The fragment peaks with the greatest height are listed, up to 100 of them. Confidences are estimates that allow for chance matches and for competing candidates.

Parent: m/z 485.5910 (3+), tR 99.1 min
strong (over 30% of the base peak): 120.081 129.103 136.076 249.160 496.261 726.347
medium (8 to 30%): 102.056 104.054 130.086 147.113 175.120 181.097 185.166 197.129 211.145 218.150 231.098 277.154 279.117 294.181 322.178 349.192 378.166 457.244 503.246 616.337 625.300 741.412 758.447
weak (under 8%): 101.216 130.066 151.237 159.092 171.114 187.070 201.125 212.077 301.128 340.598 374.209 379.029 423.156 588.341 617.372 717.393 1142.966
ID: EPIYIITEFMAK [very strong, 99%]
Precursor error: -1.0 ppm; Share of listed intensity explained: 72%; Protein match: Tyrosine-protein kinase HCK (HCK, P08631); Residues: 327-338; Precursor neutral mass: 1453.751 Da
Peak assignments: 102.056 -> a1, 104.054 -> imm. M, 120.081 -> imm. F, 129.103 -> y1-H2O, 130.086 -> y1-NH3, 136.076 -> imm. Y, 147.113 -> y1, 201.125 -> y2-NH3, 211.145 -> PI internal, 218.150 -> y2, 231.098 -> TE internal, 249.160 -> IY-CO internal, 277.154 -> IY internal, 279.117 -> FM internal, 322.178 -> b3-H2O, 349.192 -> y3, 374.209 -> PIY internal, 378.166 -> TEF internal, 496.261 -> y4, 503.246 -> b4, 588.341 -> a5, 616.337 -> b5, 625.300 -> y5, 726.347 -> y6

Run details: The sample derives from Homo sapiens. Conditions of this sample: material: kidney tissue; method: LC-MS/MS, Q Exactive HF. Protein digestion was performed with trypsin. Precursors were fragmented using HCD.